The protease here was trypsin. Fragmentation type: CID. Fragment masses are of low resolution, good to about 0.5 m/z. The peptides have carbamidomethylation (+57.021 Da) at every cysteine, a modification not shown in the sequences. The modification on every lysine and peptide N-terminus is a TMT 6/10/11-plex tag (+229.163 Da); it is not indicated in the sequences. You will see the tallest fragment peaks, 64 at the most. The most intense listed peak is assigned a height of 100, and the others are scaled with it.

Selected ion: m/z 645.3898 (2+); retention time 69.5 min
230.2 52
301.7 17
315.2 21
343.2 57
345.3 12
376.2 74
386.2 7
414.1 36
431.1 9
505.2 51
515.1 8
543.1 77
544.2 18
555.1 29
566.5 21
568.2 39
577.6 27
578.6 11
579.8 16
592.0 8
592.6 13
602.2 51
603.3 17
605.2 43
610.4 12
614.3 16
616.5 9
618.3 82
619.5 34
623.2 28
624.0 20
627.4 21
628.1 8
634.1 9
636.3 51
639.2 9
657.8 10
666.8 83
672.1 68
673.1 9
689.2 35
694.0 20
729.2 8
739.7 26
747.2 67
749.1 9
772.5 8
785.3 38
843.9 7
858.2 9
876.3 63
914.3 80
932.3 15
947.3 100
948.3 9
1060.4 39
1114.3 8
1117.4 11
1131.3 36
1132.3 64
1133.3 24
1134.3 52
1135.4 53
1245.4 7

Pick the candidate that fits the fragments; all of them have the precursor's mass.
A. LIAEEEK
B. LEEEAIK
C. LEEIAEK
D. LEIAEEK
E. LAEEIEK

The answer is E.

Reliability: high, 95%
Annotated peaks: 376.2 y1 | 505.2 y2 | 618.3 y3 | 747.2 y4 | 876.3 y5 | 947.3 y6 | 343.2 b1 | 414.1 b2 | 543.1 b3 | 672.1 b4 | 785.3 b5 | 914.3 b6 | 858.2 y5-H2O | 315.2 a1 | 386.2 a2 | 515.1 a3 | 636.3 p-H2O²⁺ | 544.2 b3 M+1 | 673.1 b4 M+1 | 948.3 y6 M+1